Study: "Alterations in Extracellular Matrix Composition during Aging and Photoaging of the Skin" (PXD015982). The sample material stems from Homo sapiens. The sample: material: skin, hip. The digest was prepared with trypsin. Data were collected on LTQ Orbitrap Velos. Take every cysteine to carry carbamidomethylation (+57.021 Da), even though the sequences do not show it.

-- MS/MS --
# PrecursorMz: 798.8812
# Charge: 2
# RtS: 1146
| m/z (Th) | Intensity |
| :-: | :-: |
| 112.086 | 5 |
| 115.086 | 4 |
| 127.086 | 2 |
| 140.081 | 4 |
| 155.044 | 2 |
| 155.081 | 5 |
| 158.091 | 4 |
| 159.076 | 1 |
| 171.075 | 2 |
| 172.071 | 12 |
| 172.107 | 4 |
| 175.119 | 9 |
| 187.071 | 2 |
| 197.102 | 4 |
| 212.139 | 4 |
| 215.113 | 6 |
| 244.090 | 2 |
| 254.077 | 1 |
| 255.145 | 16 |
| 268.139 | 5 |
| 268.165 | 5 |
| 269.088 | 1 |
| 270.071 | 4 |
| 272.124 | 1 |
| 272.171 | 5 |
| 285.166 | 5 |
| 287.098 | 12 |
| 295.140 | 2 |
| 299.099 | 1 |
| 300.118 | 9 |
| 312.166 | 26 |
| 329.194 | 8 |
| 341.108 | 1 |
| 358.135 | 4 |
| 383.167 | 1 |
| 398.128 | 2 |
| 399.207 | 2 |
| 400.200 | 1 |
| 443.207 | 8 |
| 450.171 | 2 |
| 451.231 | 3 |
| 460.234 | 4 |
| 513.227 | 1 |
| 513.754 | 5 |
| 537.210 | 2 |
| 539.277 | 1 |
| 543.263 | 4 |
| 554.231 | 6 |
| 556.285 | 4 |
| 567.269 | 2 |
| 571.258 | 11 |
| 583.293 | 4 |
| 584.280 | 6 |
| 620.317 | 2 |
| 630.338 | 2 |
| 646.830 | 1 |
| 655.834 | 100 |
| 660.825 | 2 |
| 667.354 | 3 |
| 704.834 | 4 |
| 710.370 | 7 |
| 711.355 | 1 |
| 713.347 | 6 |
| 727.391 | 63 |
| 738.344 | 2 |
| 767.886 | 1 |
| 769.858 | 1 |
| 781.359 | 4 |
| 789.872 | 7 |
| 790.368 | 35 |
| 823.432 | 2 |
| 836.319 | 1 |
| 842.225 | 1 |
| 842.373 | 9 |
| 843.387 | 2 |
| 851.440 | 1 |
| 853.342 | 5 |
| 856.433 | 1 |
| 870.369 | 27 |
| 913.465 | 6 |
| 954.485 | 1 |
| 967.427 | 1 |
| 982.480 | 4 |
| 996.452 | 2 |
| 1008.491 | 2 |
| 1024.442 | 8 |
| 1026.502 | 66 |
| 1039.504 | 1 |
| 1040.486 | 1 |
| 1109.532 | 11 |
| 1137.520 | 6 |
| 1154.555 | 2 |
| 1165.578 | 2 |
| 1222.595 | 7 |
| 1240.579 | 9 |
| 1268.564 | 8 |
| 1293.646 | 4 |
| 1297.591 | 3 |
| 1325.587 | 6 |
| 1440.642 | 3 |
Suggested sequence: NGDAGRP[Oxidation]GEPGLMGPR - strong
Chemical formula: C64H105N23O23S
Calculated monoisotopic mass: 1595.7474 Da
Precursor mass error: +0.3 ppm
Peptide ends: one end was not made by the enzyme
Fragment annotation:
imm. R-NH3: 112.086
int(PG-CO): 127.086
b2-NH3: 155.044
int(PG): 155.081
y1-NH3: 158.091
int(DA-CO): 159.076
int(P[Oxidation]G): 171.075
b2: 172.071
y1: 175.119
int(DA): 187.071
int(GDA): 244.090
y2-NH3: 255.145
int(PGL): 268.165
b3-H2O: 269.088
b3-NH3: 270.071
y2: 272.171
int(AGR): 285.166
b3: 287.098
int(P[Oxidation]GE): 300.118
y3-NH3: 312.166
y3: 329.194
b4-NH3: 341.108
b4: 358.135
b5-NH3: 398.128
int(PGLM): 399.207
y4-NH3: 443.207
y4: 460.234
y10^2: 513.754
a6: 543.263
b6-NH3: 554.231
y5-NH3: 556.285
b6: 571.258
y11-NH3^2: 583.293
y12^2: 620.317
y6: 630.338
y13-H2O^2: 646.830
y13^2: 655.834
y14-NH3^2: 704.834
y7-NH3: 710.370
y14^2: 713.347
y7: 727.391
parent-H2O^2: 789.872
parent-NH3^2: 790.368
a9: 842.373
b9-NH3: 853.342
y8: 856.433
b9: 870.369
b10: 967.427
a11: 996.452
y10-H2O: 1008.491
b11: 1024.442
y10: 1026.502
a12: 1109.532
b12: 1137.520
y11-NH3: 1165.578
y12-NH3: 1222.595
a13: 1240.579
b13: 1268.564
a14: 1297.591
b14: 1325.587